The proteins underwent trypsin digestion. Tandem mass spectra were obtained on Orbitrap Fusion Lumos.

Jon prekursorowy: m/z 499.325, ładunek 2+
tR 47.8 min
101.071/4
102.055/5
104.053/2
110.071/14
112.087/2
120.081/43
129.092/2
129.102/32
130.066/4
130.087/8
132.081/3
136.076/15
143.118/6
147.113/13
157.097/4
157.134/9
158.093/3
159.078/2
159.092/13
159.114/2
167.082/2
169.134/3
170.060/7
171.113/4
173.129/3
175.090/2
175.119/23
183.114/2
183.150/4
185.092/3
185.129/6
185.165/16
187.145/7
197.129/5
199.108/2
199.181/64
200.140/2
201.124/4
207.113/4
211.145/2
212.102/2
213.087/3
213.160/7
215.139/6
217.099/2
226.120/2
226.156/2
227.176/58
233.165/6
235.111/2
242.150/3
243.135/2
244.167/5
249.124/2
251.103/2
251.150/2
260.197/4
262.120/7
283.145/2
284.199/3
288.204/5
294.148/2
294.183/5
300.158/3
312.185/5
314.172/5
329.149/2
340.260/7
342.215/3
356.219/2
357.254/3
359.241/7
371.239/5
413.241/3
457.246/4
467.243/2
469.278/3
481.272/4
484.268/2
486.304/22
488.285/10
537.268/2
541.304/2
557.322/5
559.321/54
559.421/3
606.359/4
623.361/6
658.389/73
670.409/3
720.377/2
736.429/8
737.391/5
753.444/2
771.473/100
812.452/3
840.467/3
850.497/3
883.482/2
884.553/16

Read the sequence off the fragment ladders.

The precursor ion (m/z 499.325, charge 2+) has a neutral mass of 996.635 Da.

y series, reading in from the C-terminus, initial value water plus a proton (19.018):
y1 175.119: +156.101 = R
y3 359.241: +184.122 = a gap that may be A + L/I (this step gives no order)
y4 488.285: +129.044 = E
y5 559.321: +71.036 = A
y6 658.389: +99.068 = V
y7 771.473: +113.084 = L/I
y8 884.553: +113.080 = L/I
Final y -> MH+: 113.09 = L/I

Series: b; read from: N-terminus; start: a proton (1.007):
b2 227.176: +226.169 = maybe L/I + L/I
b3 340.260: +113.084 = L/I

That gives LLLVAE[gap 184.122]R; these steps do not settle the rest. L stands for leucine or isoleucine, which have the same mass.

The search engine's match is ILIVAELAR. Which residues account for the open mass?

184.122 Da is LA, whose residues add up to 184.121.
The whole peptide comes to 996.633 Da, against 996.635 measured.

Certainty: high
Identified fragments: imm E at 102.055, imm R-NH3 at 112.087, internal VA-CO at 143.118, internal LA-CO at 157.134, y1-NH3 at 158.093, internal VA at 171.113, y1 at 175.119, internal LA at 185.129, internal IV-CO at 185.165, a2 at 199.181, internal IV at 213.160, internal EL-CO at 215.139, b2 at 227.176, internal EL at 243.135, internal IVA at 284.199, internal VAE at 300.158, internal AEL at 314.172, b3 at 340.260, y3-NH3 at 342.215, y3 at 359.241, internal IVAE at 413.241, y4 at 488.285, y5 at 559.321, y6 at 658.389, y7 at 771.473, y8 at 884.553